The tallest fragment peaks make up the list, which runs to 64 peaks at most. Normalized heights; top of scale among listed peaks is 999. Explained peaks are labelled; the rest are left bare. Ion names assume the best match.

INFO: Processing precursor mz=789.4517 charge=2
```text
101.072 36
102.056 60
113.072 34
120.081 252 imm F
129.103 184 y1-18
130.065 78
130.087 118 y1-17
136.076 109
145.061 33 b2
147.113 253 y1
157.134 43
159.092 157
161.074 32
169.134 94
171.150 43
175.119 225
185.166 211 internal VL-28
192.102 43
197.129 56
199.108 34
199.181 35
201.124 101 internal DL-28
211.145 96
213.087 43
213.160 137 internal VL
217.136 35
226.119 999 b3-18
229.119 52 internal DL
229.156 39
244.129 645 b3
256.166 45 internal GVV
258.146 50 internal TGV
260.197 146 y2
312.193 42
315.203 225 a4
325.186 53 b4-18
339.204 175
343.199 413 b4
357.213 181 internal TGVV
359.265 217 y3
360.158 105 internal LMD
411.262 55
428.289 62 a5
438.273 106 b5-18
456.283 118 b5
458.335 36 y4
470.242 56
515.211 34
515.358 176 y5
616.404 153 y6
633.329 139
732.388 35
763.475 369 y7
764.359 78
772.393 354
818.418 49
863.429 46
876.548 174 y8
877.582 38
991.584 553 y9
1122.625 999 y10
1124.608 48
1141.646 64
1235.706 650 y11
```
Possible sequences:
1) GSVVLMDLFTGVVIK (99%)
Modifications: none; Elemental formula: C73H124N16O20S; Theoretical neutral mass: 1576.8899 Da; Explained intensity: 76%; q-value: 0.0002; From protein: Clathrin heavy chain (Tb10.70.0830, Q38B01); Protein positions: 282-296; Species: Trypanosoma brucei; Order not shown by the fragments: G1-S2

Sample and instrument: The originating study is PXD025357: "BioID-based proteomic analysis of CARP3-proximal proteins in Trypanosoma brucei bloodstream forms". Species of origin: Trypanosoma brucei. The enzyme used for digestion was trypsin. Instrument: Q Exactive. Fragment m/z values are singly charged equivalents where a charge could be assigned, and as recorded otherwise.